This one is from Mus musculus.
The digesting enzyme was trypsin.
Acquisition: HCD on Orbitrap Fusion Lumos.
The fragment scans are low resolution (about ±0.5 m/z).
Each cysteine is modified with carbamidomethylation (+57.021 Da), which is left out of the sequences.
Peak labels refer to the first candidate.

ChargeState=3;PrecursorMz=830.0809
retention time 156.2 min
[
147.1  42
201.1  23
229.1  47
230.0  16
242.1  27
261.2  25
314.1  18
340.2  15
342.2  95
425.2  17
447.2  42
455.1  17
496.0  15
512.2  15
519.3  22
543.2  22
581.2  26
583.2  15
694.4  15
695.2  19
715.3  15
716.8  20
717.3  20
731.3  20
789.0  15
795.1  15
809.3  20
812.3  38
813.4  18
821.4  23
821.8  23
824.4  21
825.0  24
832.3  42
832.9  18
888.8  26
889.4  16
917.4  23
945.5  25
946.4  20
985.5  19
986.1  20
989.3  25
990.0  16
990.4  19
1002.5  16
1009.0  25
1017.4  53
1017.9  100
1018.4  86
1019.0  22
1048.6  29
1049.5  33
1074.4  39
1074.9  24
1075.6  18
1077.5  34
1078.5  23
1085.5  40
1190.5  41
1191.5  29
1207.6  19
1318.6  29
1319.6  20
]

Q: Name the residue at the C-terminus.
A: Arginine, i.e. R.

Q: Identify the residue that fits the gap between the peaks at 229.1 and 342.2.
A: The residue mass of leucine or isoleucine (L/I) is 113.1, which matches the gap of 113.1.

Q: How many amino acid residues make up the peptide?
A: The peptide is 23 residues long.

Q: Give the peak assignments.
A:
y4: 519.3
y10: 1085.5
y10++: 543.2
y14++: 789.0
y15++: 832.3
y16++: 888.8
y17++: 945.5
y18++: 989.3
y19++: 1017.9
y20++: 1074.4
b2: 229.1
b3: 342.2
b4: 455.1
b5: 512.2
b19++: 985.5
b20++: 1049.5
b6-H2O: 581.2
b7-H2O: 694.4
a2: 201.1
a3: 314.1

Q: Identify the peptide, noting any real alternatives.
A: (+42.01)-ADLLGSILSSM(+15.99)EKPPSLGDQESR - 0.99

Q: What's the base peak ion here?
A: mz=1017.9; ion=y19++; description=the last 19 residues (GSILSSMEKPPSLGDQESR), charge 2+

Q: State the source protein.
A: Sperm-associated antigen 7 (Spag7, Q7TNE3), residues 2 to 24.